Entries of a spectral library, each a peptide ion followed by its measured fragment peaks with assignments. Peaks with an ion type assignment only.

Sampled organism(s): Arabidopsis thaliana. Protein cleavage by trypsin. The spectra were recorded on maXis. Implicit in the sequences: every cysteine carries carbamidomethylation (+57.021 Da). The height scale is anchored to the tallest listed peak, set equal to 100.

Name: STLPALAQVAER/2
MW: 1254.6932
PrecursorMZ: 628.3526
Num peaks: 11
282.181 10 internal-LPA
284.160 8 b3-H2O
375.198 10 y3
474.269 13 y4
477.771 12 y9²⁺
602.325 13 y5
673.362 42 y6
786.444 39 y7
857.484 33 y8
937.507 5 y9-NH3
954.535 100 y9
Match probability: 0.99